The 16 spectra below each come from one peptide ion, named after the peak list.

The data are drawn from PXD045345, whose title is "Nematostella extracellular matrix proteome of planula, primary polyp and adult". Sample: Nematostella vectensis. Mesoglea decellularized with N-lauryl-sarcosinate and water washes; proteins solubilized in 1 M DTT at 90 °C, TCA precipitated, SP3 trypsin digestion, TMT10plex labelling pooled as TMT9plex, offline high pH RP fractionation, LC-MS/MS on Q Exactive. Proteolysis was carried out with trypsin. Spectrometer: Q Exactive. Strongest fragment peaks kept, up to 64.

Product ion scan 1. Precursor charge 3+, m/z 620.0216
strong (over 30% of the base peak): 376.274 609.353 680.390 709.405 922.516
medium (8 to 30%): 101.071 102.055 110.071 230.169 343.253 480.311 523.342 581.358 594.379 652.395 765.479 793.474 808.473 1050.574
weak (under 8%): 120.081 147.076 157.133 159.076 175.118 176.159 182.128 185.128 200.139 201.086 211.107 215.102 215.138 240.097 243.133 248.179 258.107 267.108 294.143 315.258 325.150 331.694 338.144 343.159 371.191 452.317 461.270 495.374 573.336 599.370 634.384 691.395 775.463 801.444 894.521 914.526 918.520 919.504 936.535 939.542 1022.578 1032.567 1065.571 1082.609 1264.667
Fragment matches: 101.07 is imm(Q), 102.06 is imm(E), 110.07 is imm(H), 120.08 is imm(F), 157.13 is int AL-CO, 185.13 is int AL, 201.09 is int EA, 215.10 is int VD, 215.14 is int LE-CO, 230.17 is tag ion, 240.10 is int EQ-H2O, 243.13 is int LE, 258.11 is int EQ, 267.11 is int HE, 315.26 is a1, 331.69 is b4-H2O^2+, 338.14 is int HEA, 343.16 is int QVD, 343.25 is b1, 371.19 is int LEQ, 376.27 is y1, 452.32 is a2, 480.31 is b2, 523.34 is y2, 581.36 is a3, 594.38 is y3, 609.35 is b3, 652.40 is a4, 680.39 is b4, 691.40 is y4-H2O, 709.41 is y4, 765.48 is a5, 775.46 is b5-H2O, 793.47 is b5, 808.47 is y5, 894.52 is a6, 918.52 is y6-H2O, 919.50 is y6-NH3, 922.52 is b6, 936.54 is y6, 1022.58 is a7, 1032.57 is b7-H2O, 1050.57 is b7, 1065.57 is y7, 1264.67 is b9
First choice: [TMT6plex]-IHEALEQVDAFK[TMT6plex] (confidence 99%)
Mods: a TMT 6/10/11-plex tag on the N-terminus and a TMT 6/10/11-plex tag on K12; Elemental formula: C79[13C]8H138N18[15N]2O24; Matched intensity: 93%; Bonds covered: 11 of 11

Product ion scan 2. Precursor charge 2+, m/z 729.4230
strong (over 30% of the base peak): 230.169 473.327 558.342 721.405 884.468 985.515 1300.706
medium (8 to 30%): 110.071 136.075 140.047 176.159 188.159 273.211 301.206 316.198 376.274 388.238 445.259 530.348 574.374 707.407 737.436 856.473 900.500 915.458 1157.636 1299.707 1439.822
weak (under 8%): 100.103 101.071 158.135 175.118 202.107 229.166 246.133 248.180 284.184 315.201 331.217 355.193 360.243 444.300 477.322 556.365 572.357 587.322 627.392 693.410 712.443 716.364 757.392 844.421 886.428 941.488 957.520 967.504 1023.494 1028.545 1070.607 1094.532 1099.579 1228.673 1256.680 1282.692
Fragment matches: 136.08 is imm(Y), 230.17 is tag ion, 273.21 is a1, 301.21 is b1, 360.24 is a2, 376.27 is y1, 388.24 is b2, 445.26 is b3, 473.33 is y2, 530.35 is a4, 556.37 is y3-H2O, 558.34 is b4, 574.37 is y3, 693.41 is a5, 721.41 is b5, 737.44 is y4, 856.47 is a6, 884.47 is b6, 900.50 is y5, 957.52 is a7, 967.50 is b7-H2O, 985.52 is b7, 1070.61 is y7, 1157.64 is y8
First choice: [TMT6plex]-ASGIYYTPK[TMT6plex] (confidence 99%)
Mods: a TMT 6/10/11-plex tag on the N-terminus and a TMT 6/10/11-plex tag on K9; Elemental formula: C63[13C]8H110N12[15N]2O18; Matched intensity: 66%; Bonds covered: 8 of 8

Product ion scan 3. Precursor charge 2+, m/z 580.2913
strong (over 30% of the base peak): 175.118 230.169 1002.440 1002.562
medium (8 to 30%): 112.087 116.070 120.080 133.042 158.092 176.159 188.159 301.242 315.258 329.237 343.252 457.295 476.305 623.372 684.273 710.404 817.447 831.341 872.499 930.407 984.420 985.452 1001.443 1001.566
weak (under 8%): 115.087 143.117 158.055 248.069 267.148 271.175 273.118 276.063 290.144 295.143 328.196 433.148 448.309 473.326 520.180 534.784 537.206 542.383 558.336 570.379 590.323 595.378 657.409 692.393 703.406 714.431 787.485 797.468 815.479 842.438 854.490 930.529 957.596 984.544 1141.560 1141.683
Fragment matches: 112.09 is imm(R-NH3), 120.08 is imm(F), 133.04 is imm(C(cam)), 158.09 is y1-NH3, 175.12 is y1, 230.17 is tag ion, 273.12 is y2-NH3, 290.14 is y2, 301.24 is a1, 329.24 is b1, 433.15 is y3-NH3, 448.31 is a2, 476.31 is b2, 520.18 is y4-NH3, 537.21 is y4, 595.38 is a3, 623.37 is b3, 684.27 is y5, 692.39 is b4-H2O, 710.40 is b4, 831.34 is y6, 985.45 is b6
First choice: [TMT6plex]-VFFSC[Carbamidomethyl]DR (confidence 99%)
Mods: a TMT 6/10/11-plex tag on the N-terminus and carbamidomethylation on C5; Elemental formula: C49[13C]4H79N12[15N]O14S; Matched intensity: 51%; Bonds covered: 6 of 6

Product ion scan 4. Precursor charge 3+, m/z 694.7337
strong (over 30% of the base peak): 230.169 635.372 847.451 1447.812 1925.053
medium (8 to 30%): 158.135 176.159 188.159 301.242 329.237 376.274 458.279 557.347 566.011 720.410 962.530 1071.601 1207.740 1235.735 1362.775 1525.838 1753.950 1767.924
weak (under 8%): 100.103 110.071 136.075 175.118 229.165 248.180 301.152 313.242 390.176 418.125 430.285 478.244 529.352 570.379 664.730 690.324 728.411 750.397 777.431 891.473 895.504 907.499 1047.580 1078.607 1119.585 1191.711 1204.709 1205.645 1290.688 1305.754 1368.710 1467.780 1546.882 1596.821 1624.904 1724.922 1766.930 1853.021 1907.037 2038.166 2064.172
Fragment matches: 136.08 is imm(Y), 230.17 is tag ion, 301.24 is a1, 329.24 is b1, 376.27 is y1, 430.29 is a2, 458.28 is b2, 529.35 is a3, 557.35 is b3, 635.37 is y3, 720.41 is b4, 750.40 is y4, 777.43 is b5, 847.45 is y5, 1204.71 is y6, 1207.74 is a7, 1235.74 is b7, 1305.75 is y7, 1362.78 is y8, 1447.81 is b9, 1525.84 is y9, 1546.88 is b10, 1624.90 is y10, 1753.95 is y11
First choice: [TMT6plex]-VEVYGTK[TMT6plex]PDVC[Carbamidomethyl]K[TMT6plex] (confidence 99%)
Mods: a TMT 6/10/11-plex tag on the N-terminus, a TMT 6/10/11-plex tag on K7, carbamidomethylation on C11 and a TMT 6/10/11-plex tag on K12; Elemental formula: C85[13C]12H159N18[15N]3O26S; Matched intensity: 60%; Bonds covered: 11 of 11

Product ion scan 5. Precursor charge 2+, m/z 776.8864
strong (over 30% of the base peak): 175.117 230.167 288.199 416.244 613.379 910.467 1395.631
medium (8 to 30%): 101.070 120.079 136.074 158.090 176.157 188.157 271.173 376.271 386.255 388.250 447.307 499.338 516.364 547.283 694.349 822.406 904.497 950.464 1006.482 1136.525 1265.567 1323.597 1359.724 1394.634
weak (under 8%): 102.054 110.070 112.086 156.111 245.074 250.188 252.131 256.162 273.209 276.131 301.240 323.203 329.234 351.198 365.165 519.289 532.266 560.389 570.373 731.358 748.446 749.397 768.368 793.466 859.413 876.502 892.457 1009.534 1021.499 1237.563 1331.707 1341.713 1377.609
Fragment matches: 101.07 is imm(Q), 102.05 is imm(E), 112.09 is imm(R-NH3), 120.08 is imm(F), 158.09 is y1-NH3, 175.12 is y1, 230.17 is tag ion, 271.17 is y2-NH3, 288.20 is y2, 388.25 is a1, 416.24 is b1, 519.29 is a2, 532.27 is y4, 547.28 is b2, 694.35 is b3, 731.36 is y6, 768.37 is prec-NH3^2+, 822.41 is b4, 859.41 is y7, 950.46 is b5, 1006.48 is y8, 1021.50 is b6, 1136.53 is b7, 1237.56 is a8, 1265.57 is b8
First choice: [TMT6plex]-WMFQQADELR (confidence 99%)
Mods: a TMT 6/10/11-plex tag on the N-terminus; Elemental formula: C67[13C]4H106N17[15N]O19S; Matched intensity: 50%; Bonds covered: 9 of 9

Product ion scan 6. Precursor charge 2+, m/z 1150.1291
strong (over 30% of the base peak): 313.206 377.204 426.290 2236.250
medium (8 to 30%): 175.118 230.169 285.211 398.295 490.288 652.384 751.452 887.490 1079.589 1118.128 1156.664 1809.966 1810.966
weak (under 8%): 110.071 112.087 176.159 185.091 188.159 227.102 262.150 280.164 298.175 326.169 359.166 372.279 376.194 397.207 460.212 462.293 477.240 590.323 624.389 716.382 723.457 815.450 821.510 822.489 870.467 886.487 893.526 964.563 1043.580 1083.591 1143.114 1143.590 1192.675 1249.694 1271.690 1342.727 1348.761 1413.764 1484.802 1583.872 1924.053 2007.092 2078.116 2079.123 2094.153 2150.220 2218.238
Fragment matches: 112.09 is imm(R-NH3), 175.12 is y1, 230.17 is tag ion, 262.15 is y2, 280.16 is int PSI-H2O, 298.18 is int PSI, 326.17 is int PEV, 359.17 is y3-NH3, 376.19 is y3, 377.20 is b1, 397.21 is int PEVA, 426.29 is b2-CH4SO, 460.21 is y4-NH3, 462.29 is a2, 477.24 is y4, 490.29 is b2, 590.32 is y5, 652.38 is b4-CH4SO, 716.38 is b4, 751.45 is b5-CH4SO, 815.45 is b5, 822.49 is b6-CH4SO, 870.47 is y8-NH3, 886.49 is b6, 887.49 is y8, 893.53 is b7-CH4SO, 964.56 is b8-CH4SO, 1043.58 is y10, 1079.59 is b9-CH4SO, 1118.13 is prec-CH4SO^2+, 1143.59 is b9, 1156.66 is y11, 1192.68 is b10-CH4SO, 1249.69 is b11-CH4SO, 1271.69 is y12, 1342.73 is y13, 1348.76 is b12-CH4SO, 1413.76 is y14, 1484.80 is y15, 1583.87 is y16, 1809.97 is y18, 1924.05 is b17
First choice: [TMT6plex]-M[Oxidation]LPEVAAADLGVPSIITNSR (confidence 99%)
Mods: a TMT 6/10/11-plex tag on the N-terminus and oxidation on M1; Elemental formula: C97[13C]4H172N25[15N]O32S; Matched intensity: 57%; Bonds covered: 15 of 19

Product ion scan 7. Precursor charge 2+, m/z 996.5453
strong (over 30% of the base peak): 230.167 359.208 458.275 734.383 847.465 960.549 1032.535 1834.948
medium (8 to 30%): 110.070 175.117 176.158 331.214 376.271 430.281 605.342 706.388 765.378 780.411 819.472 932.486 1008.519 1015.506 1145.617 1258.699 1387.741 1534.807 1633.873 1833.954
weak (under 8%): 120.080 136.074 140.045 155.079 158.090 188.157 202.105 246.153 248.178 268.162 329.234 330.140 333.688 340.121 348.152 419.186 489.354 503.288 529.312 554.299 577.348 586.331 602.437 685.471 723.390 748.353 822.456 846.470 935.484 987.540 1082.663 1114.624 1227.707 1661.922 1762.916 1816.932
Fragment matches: 120.08 is imm(F), 136.07 is imm(Y), 155.08 is int PG, 158.09 is y1-NH3, 175.12 is y1, 230.17 is tag ion, 246.15 is y2, 268.16 is int IPG, 330.14 is int PSY-H2O, 331.21 is a1, 348.15 is int PSY, 359.21 is b1, 419.19 is int PSYA, 430.28 is a2, 458.28 is b2, 577.35 is a3, 605.34 is b3, 706.39 is a4, 734.38 is b4, 748.35 is y7-NH3, 765.38 is y7, 819.47 is a5, 847.47 is b5, 935.48 is y9, 960.55 is b6, 987.54 is prec-H2O^2+, 1015.51 is y10-NH3, 1032.54 is y10, 1114.62 is b8, 1145.62 is y11, 1227.71 is b9, 1258.70 is y12, 1387.74 is y13, 1534.81 is y14, 1633.87 is y15
First choice: [TMT6plex]-EVFEIIPGLPSYATAR (confidence 99%)
Mods: a TMT 6/10/11-plex tag on the N-terminus; Elemental formula: C90[13C]4H147N20[15N]O26; Matched intensity: 76%; Bonds covered: 11 of 15

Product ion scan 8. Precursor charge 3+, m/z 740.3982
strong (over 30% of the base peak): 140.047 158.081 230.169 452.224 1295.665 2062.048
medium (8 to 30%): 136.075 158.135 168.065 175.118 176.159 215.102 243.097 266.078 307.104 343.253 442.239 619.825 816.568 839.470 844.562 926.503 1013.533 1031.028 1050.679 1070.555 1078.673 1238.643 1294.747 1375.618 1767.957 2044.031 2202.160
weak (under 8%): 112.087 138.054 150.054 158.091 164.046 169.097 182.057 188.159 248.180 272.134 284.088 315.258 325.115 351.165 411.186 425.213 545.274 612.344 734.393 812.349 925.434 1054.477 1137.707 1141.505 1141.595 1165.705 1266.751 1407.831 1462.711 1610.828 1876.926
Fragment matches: 112.09 is imm(R-NH3), 136.08 is imm(Y), 158.09 is y1-NH3, 175.12 is y1, 230.17 is tag ion, 272.13 is y2-NH3, 315.26 is a1, 343.25 is b1, 452.22 is y3, 734.39 is prec-H2O^3+, 812.35 is y7, 816.57 is a4, 844.56 is b4, 925.43 is y8, 1050.68 is a6, 1054.48 is y9, 1078.67 is b6, 1137.71 is a7, 1141.51 is y10, 1165.71 is b7, 1266.75 is a8, 1294.75 is b8, 1375.62 is y12, 1407.83 is b9, 1767.96 is b13, 1876.93 is y15
First choice: [TMT6plex]-LGSK[TMT6plex]PHSELTSGDYNR (confidence 99%)
Mods: a TMT 6/10/11-plex tag on the N-terminus and a TMT 6/10/11-plex tag on K4; Elemental formula: C90[13C]8H157N25[15N]2O31; Matched intensity: 38%; Bonds covered: 8 of 15

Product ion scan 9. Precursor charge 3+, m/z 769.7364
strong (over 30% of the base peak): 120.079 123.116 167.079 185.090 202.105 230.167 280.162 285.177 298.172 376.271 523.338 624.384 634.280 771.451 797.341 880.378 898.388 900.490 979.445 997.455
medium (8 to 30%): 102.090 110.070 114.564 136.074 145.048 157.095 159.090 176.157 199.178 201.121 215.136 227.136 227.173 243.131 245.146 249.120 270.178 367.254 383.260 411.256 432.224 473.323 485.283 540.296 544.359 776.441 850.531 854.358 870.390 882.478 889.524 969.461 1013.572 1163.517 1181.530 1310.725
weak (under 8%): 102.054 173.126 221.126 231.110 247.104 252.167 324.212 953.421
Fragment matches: 102.05 is imm(E), 120.08 is imm(F), 136.07 is imm(Y), 157.10 is int PS-CO, 167.08 is int PS-H2O, 173.13 is int TV-CO, 185.09 is int PS, 199.18 is int IL-CO, 201.12 is int TV, 215.14 is int LE-CO, 221.13 is int FT-CO, 227.17 is int IL, 230.17 is tag ion, 231.11 is int FT-H2O, 243.13 is int LE, 249.12 is int FT, 280.16 is int TVP-H2O, 298.17 is int TVP, 376.27 is y1, 411.26 is int PSIL, 432.22 is b2, 523.34 is y2, 540.30 is int PSILE, 624.38 is y3, 634.28 is b4, 771.45 is y4, 797.34 is b5, 870.39 is a6, 880.38 is b6-H2O, 882.48 is y5-H2O, 898.39 is b6, 900.49 is y5, 969.46 is a7, 979.45 is b7-H2O, 997.46 is b7, 1013.57 is y6, 1163.52 is b9-H2O, 1181.53 is b9
First choice: [TMT6plex]-SDSDYTVPSILEFTFK[TMT6plex] (confidence 99%)
Mods: a TMT 6/10/11-plex tag on the N-terminus and a TMT 6/10/11-plex tag on K16; Elemental formula: C101[13C]8H165N19[15N]2O33; Matched intensity: 72%; Bonds covered: 12 of 15

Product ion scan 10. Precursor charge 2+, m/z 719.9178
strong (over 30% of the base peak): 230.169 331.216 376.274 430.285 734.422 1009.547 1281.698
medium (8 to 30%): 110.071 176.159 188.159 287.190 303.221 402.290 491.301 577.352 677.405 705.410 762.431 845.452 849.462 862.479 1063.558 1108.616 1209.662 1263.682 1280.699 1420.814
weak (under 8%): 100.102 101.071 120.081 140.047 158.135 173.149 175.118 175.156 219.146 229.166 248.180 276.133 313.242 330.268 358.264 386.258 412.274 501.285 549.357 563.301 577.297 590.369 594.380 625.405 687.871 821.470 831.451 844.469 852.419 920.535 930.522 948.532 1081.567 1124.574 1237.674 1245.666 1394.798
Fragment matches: 101.07 is imm(Q), 120.08 is imm(F), 230.17 is tag ion, 276.13 is int FQ, 303.22 is a1, 331.22 is b1, 358.26 is y1-H2O, 376.27 is y1, 402.29 is a2, 412.27 is b2-H2O, 430.29 is b2, 491.30 is y2, 549.36 is a3, 577.35 is b3, 590.37 is y3, 677.41 is y4, 705.41 is b4, 734.42 is y5, 762.43 is b5, 821.47 is a6, 831.45 is b6-H2O, 844.47 is y6-H2O, 845.45 is y6-NH3, 849.46 is b6, 862.48 is y6, 920.54 is a7, 930.52 is b7-H2O, 948.53 is b7, 1009.55 is y7, 1063.56 is b8, 1108.62 is y8
First choice: [TMT6plex]-TVFQGSVDK[TMT6plex] (confidence 99%)
Mods: a TMT 6/10/11-plex tag on the N-terminus and a TMT 6/10/11-plex tag on K9; Elemental formula: C59[13C]8H109N13[15N]2O19; Matched intensity: 69%; Bonds covered: 8 of 8

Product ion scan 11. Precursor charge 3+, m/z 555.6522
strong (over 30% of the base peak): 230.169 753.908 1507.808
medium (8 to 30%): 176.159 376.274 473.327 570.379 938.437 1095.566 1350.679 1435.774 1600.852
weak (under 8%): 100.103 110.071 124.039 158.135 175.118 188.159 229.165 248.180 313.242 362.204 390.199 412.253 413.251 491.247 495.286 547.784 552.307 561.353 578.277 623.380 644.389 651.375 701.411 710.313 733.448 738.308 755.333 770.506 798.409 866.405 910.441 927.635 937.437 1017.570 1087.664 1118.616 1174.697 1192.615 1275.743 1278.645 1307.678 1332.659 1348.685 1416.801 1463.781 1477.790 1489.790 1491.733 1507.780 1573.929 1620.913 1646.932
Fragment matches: 230.17 is tag ion, 362.20 is a1, 376.27 is y1, 390.20 is b1, 473.33 is y2, 491.25 is b2, 570.38 is y3, 578.28 is b3, 710.31 is a4, 738.31 is b4, 927.64 is y4, 1087.66 is y5, 1095.57 is b5, 1174.70 is y6, 1192.62 is b6, 1275.74 is y7
First choice: [TMT6plex]-C[Carbamidomethyl]TSC[Carbamidomethyl]K[TMT6plex]PPK[TMT6plex] (confidence 99%)
Mods: a TMT 6/10/11-plex tag on the N-terminus, carbamidomethylation on C1, carbamidomethylation on C4, a TMT 6/10/11-plex tag on K5 and a TMT 6/10/11-plex tag on K8; Elemental formula: C63[13C]12H128N15[15N]3O19S2; Matched intensity: 33%; Bonds covered: 7 of 7

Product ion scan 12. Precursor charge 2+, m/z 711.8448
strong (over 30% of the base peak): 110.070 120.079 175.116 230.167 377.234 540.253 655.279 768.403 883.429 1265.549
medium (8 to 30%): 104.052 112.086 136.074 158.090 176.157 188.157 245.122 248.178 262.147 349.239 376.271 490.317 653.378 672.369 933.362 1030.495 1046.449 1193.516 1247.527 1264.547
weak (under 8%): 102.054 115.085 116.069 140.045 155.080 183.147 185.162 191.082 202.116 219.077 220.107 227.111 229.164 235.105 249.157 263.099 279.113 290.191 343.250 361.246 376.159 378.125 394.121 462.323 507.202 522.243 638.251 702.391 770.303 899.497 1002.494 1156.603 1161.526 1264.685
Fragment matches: 104.05 is imm(M), 112.09 is imm(R-NH3), 120.08 is imm(F), 136.07 is imm(Y), 158.09 is y1-NH3, 175.12 is y1, 191.08 is int MS-CO, 219.08 is int MS, 230.17 is tag ion, 235.11 is int DF-CO, 245.12 is y2-NH3, 262.15 is y2, 263.10 is int DF, 279.11 is int FM, 349.24 is a1, 376.16 is y3-NH3, 377.23 is b1, 378.13 is int DDF, 394.12 is int YDD, 462.32 is a2, 490.32 is b2, 507.20 is int LYDD, 522.24 is y4-H2O, 540.25 is y4, 638.25 is y5-NH3, 653.38 is b3, 655.28 is y5, 768.40 is b4, 770.30 is y6, 883.43 is b5, 933.36 is y7, 1002.49 is a6, 1030.50 is b6, 1046.45 is y8, 1161.53 is b7
First choice: [TMT6plex]-FLYDDFMSR (confidence 99%)
Mods: a TMT 6/10/11-plex tag on the N-terminus; Elemental formula: C63[13C]4H96N13[15N]O18S; Matched intensity: 71%; Bonds covered: 8 of 8

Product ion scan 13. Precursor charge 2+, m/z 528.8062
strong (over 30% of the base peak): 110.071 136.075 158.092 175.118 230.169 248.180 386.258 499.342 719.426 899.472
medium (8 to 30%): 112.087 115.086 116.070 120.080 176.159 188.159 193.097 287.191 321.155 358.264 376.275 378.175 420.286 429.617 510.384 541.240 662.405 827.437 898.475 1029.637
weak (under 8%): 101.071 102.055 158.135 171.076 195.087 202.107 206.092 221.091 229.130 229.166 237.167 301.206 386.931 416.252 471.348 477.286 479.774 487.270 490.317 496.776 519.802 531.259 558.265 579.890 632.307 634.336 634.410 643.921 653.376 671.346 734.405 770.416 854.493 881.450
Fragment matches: 112.09 is imm(R-NH3), 136.08 is imm(Y), 158.09 is y1-NH3, 175.12 is y1, 230.17 is tag ion, 287.19 is b1, 321.16 is y2-NH3, 358.26 is a2, 378.18 is y3-NH3, 386.26 is b2, 471.35 is a3, 499.34 is b3, 519.80 is prec-H2O^2+, 541.24 is y4-NH3, 558.27 is y4, 634.41 is a4, 662.41 is b4, 671.35 is y5, 719.43 is b5, 770.42 is y6
First choice: [TMT6plex]-GVIYGYR (confidence 99%)
Mods: a TMT 6/10/11-plex tag on the N-terminus; Elemental formula: C47[13C]4H78N11[15N]O12; Matched intensity: 48%; Bonds covered: 6 of 6

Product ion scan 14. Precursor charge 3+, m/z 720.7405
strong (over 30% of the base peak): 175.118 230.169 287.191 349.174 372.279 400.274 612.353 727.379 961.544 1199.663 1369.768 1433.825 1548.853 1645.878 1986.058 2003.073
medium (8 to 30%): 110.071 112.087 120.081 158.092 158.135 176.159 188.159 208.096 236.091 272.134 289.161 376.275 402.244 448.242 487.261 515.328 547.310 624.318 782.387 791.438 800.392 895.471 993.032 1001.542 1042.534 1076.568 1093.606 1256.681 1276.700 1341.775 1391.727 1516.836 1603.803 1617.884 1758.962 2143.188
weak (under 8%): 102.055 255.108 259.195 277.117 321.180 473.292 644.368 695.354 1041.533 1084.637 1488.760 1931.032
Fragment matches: 102.06 is imm(E), 112.09 is imm(R-NH3), 120.08 is imm(F), 158.09 is y1-NH3, 175.12 is y1, 230.17 is tag ion, 259.20 is a1, 272.13 is y2-NH3, 277.12 is int FE, 287.19 is b1, 289.16 is y2, 372.28 is a2, 400.27 is b2, 402.24 is y3, 473.29 is int DK[TMT6plex], 515.33 is y4, 612.35 is b4, 644.37 is y5, 727.38 is b5, 791.44 is y6, 800.39 is int PDDK[TMT6plex]D, 961.54 is y8, 1076.57 is y9, 1084.64 is b6, 1199.66 is b7, 1256.68 is b8, 1341.78 is a9, 1369.77 is b9, 1433.83 is y10, 1516.84 is b10, 1548.85 is y11, 1617.88 is a11, 1645.88 is b11, 1758.96 is b12
First choice: [TMT6plex]-GIPDDK[TMT6plex]DGLFEIINR (confidence 99%)
Mods: a TMT 6/10/11-plex tag on the N-terminus and a TMT 6/10/11-plex tag on K6; Elemental formula: C91[13C]8H160N22[15N]2O29; Matched intensity: 65%; Bonds covered: 13 of 14

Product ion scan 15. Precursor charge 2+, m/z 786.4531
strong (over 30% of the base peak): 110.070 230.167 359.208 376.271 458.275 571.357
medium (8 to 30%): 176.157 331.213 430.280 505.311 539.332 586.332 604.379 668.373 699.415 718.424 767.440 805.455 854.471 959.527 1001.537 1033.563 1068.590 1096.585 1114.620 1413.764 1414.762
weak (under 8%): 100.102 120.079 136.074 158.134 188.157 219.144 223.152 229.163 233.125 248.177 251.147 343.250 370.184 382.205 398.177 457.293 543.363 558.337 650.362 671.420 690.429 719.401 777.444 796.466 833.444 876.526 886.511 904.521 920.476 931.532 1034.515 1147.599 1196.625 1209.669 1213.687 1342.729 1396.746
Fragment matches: 120.08 is imm(F), 136.07 is imm(Y), 230.17 is tag ion, 331.21 is a1, 359.21 is b1, 376.27 is y1, 430.28 is a2, 458.28 is b2, 539.33 is y2, 543.36 is a3, 571.36 is b3, 650.36 is y3-H2O, 668.37 is y3, 690.43 is a4, 718.42 is b4, 767.44 is y4, 777.44 is prec-H2O^2+, 805.46 is b5, 854.47 is y5, 876.53 is a6, 886.51 is b6-H2O, 904.52 is b6, 1001.54 is y6, 1033.56 is b7, 1114.62 is y7, 1196.63 is b8, 1213.69 is y8
First choice: [TMT6plex]-EVLFSVEYK[TMT6plex] (confidence 99%)
Mods: a TMT 6/10/11-plex tag on the N-terminus and a TMT 6/10/11-plex tag on K9; Elemental formula: C69[13C]8H120N12[15N]2O20; Matched intensity: 55%; Bonds covered: 8 of 8

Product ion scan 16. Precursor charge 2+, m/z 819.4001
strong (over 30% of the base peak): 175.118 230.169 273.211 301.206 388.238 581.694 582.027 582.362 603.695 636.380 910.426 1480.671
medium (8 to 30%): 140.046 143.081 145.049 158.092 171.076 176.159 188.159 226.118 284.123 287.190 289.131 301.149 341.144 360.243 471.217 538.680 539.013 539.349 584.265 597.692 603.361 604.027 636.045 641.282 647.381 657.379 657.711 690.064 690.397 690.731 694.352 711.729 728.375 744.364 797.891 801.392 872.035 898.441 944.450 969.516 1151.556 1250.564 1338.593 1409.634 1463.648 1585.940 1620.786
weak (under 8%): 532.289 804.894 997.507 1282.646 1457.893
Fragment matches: 158.09 is y1-NH3, 175.12 is y1, 230.17 is tag ion, 273.21 is a1, 289.13 is y2-NH3, 301.21 is b1, 341.14 is int PQD, 360.24 is a2, 388.24 is b2, 694.35 is y6, 728.38 is b5, 910.43 is y8, 944.45 is b7, 1250.56 is y11
First choice: [TMT6plex]-ASPQDSESTTVMR (confidence 90%)
Mods: a TMT 6/10/11-plex tag on the N-terminus; Elemental formula: C63[13C]4H113N18[15N]O26S; Matched intensity: 30%; Bonds covered: 5 of 12